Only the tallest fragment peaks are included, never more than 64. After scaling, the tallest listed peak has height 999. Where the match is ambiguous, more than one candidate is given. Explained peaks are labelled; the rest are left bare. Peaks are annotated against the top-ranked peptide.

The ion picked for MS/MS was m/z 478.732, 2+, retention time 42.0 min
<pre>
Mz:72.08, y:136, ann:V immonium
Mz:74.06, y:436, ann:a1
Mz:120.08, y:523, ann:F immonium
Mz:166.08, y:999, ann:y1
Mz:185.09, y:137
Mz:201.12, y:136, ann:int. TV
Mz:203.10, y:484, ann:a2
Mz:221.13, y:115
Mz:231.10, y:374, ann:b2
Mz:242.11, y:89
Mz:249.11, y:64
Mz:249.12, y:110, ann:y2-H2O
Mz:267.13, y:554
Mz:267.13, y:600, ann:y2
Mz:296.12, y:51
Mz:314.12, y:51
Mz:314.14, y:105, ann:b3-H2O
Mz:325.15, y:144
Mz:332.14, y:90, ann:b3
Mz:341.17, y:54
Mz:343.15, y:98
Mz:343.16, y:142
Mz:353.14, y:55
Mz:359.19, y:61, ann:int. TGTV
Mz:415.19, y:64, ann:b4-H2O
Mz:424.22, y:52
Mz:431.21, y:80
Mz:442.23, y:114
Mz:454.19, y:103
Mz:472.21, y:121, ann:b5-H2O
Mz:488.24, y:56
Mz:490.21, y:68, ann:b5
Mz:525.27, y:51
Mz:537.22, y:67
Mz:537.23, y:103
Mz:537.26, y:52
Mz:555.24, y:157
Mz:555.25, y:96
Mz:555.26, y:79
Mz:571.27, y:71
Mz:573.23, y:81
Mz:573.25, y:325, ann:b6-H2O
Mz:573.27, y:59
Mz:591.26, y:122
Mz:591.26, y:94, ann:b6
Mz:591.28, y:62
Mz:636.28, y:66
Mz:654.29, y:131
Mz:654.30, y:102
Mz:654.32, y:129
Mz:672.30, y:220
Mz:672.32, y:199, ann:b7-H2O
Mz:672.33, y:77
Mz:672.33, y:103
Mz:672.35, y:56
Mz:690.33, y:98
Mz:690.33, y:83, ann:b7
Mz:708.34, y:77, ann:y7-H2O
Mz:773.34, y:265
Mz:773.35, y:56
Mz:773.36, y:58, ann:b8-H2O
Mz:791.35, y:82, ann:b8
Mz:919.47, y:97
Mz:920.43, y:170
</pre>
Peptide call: TETTGTVTF
Posterior probability: 0.99
Modifications: none | Chemical formula: C41H65N9O17 | Calculated monoisotopic mass: 955.4498 Da | Matched intensity: 54% | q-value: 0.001

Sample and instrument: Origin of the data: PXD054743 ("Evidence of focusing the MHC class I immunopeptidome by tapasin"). Species sampled: Homo sapiens. The sample: strain: LCL 721.220; material: B-lymphoblast cell line; genotype: HLA-B*44:05 W147A mutant with tapasin; extract: MHC class I immunoaffinity purified peptides, acid eluted; fraction: 3. Keep in mind that nobody digested this sample with a protease before measuring it. Instrument = TripleTOF 5600.